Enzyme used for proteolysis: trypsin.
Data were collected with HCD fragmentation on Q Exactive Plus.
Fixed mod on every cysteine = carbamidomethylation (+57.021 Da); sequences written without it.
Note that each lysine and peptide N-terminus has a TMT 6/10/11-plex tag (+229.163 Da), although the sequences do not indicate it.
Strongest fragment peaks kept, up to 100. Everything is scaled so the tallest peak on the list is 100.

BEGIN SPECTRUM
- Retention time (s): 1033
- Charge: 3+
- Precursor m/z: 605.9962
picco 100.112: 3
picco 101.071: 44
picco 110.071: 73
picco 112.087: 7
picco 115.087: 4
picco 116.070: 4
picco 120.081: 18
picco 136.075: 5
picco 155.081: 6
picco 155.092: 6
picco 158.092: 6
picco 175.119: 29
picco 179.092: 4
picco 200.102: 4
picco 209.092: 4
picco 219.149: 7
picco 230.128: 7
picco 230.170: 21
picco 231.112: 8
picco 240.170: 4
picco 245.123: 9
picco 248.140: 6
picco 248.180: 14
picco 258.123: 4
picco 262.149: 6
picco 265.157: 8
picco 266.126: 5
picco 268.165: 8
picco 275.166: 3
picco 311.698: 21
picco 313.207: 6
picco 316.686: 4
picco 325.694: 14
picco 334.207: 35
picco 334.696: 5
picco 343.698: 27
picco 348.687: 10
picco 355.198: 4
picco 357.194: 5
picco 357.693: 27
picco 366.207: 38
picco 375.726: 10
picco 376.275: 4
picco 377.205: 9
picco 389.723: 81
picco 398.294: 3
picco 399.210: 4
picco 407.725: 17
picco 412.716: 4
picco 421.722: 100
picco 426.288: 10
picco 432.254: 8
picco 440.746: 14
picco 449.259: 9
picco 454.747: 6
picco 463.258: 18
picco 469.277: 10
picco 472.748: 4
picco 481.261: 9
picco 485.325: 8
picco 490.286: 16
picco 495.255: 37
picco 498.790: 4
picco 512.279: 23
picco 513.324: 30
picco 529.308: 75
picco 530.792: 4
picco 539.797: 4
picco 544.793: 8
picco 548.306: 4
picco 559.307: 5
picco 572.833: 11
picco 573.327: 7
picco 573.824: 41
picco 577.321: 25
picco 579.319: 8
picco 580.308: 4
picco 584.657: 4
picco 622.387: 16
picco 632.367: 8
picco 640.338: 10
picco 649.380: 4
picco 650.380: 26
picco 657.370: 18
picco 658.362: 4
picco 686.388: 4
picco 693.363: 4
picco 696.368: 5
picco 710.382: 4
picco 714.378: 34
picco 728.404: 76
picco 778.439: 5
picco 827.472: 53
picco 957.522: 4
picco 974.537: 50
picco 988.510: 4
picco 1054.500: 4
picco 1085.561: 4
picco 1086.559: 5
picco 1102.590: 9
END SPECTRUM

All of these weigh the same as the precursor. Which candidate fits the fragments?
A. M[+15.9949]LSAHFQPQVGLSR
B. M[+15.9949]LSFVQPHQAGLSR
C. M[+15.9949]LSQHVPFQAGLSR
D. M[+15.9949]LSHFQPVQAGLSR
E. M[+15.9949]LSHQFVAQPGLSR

(E)
Ion matches (b and y): 6 for A, 6 for B, 8 for C, 12 for D and 19 for E.

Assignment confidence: 99%
Marked peaks: 175.119 [y1], 262.149 [y2], 432.254 [y4], 529.308 [y5], 265.157 [y5++], 657.370 [y6], 728.404 [y7], 827.472 [y8], 974.537 [y9], 1102.590 [y10], 377.205 [b1], 490.286 [b2], 577.321 [b3], 714.378 [b4], 357.693 [b4++], 421.722 [b5++], 495.255 [b6++], 544.793 [b7++], 580.308 [b8++], 158.092 [y1-NH3], 245.123 [y2-NH3], 512.279 [y5-NH3], 640.338 [y6-NH3], 957.522 [y9-NH3], 1085.561 [y10-NH3], 426.288 [b2-CH4SO], 513.324 [b3-CH4SO], 559.307 [b3-H2O], 650.380 [b4-CH4SO], 696.368 [b4-H2O], 348.687 [b4-H2O++], 778.439 [b5-CH4SO], 412.716 [b5-H2O++], 584.657 [parent-CH4SO+++], 155.081 [internal PG], 200.102 [internal AQ], 266.126 [internal HQ], 268.165 [internal PGL], 355.198 [internal PGLS], 101.071 [imm. Q], 110.071 [imm. H], 112.087 [imm. R-NH3], 120.081 [imm. F], 230.170 [intact tag], 1086.559 [y10-NH3 M+1]